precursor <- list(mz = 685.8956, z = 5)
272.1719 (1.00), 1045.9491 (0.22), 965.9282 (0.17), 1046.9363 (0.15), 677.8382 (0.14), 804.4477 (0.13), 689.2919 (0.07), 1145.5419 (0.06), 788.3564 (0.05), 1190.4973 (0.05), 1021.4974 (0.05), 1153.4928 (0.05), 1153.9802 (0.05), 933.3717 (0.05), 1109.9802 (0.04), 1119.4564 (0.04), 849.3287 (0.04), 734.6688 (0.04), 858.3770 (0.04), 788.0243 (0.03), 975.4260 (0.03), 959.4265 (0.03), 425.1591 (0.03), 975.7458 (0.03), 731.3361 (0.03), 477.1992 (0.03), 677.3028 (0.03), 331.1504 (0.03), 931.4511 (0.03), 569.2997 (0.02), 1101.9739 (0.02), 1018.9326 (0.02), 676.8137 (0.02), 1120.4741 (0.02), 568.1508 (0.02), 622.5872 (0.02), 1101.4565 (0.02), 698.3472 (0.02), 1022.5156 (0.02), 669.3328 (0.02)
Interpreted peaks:
- y2, 272.1719
- y12++, 731.3361
- y19+++, 734.6688
- y20+++, 788.0243
- b6, 689.2919
- b7, 849.3287
- b7++, 425.1591
- b16++, 933.3717
- b16+++, 622.5872
- y20+++ isotope, 788.3564
Best match: DDC(+57.02)KGLC(+57.02)SQC(+57.02)GANRNEVAC(+57.02)TC(+57.02)ETRPVDPR
P(correct): 0.90
Precursor mass error: -0.6 ppm
Matched intensity: 46%
Bond coverage: 7 of 28
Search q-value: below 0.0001
Source protein: Ribosomal protein L32p (MXAN_4774, Q1D337)
Location: 161-189
Precursor neutral mass: 3424.442 Da

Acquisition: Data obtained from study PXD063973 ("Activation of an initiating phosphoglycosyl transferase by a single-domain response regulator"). The sample was obtained from Myxococcus xanthus DK 1622. Sample details: strain: DK1622 background; material: cells. The protein sample was treated with trypsin for digestion. Spectra were recorded on Orbitrap Exploris 480 using HCD fragmentation.